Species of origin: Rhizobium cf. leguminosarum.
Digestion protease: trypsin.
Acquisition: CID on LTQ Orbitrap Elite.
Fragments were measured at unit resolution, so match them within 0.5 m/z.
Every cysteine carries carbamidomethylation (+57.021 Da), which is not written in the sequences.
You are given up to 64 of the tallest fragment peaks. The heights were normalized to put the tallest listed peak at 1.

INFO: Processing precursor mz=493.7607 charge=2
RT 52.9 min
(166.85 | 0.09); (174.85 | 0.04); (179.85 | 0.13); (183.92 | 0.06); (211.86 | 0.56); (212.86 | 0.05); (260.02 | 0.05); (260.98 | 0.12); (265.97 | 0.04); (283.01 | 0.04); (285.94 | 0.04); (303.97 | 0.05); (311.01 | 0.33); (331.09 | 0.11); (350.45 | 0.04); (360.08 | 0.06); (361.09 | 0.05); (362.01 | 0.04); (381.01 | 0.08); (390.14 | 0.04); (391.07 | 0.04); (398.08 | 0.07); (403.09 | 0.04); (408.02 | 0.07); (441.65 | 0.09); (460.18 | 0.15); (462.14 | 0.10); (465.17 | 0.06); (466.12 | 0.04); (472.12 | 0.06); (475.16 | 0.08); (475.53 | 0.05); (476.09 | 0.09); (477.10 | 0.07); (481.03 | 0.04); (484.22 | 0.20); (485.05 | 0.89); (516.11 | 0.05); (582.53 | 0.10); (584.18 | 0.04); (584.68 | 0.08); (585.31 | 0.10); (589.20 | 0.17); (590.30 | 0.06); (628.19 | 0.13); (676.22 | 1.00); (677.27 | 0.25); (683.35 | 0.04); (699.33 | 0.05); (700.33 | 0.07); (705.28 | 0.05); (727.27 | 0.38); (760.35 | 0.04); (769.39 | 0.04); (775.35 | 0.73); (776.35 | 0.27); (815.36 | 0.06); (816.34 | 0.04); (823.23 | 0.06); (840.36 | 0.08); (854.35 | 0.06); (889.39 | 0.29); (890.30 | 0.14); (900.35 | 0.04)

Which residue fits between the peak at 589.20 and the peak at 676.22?
A gap of 87.02 fits serine (S), residue mass 87.03.

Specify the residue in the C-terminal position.
Lysine, i.e. K.

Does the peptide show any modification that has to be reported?
Modifications to report: none.

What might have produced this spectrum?
PNVSEEALK [99%]

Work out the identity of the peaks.
260.02,y_2
331.09,y_3
460.18,y_4
589.20,y_5
676.22,y_6
775.35,y_7
889.39,y_8
211.86,b_2
311.01,b_3
398.08,b_4
727.27,b_7
840.36,b_8
381.01,b_4-NH3
823.23,b_8-NH3
183.92,a_2
283.01,a_3
628.19,a_6
485.05,precursor-H2O(2+)
590.30,y_5+i
677.27,y_6+i
776.35,y_7+i
890.30,y_8+i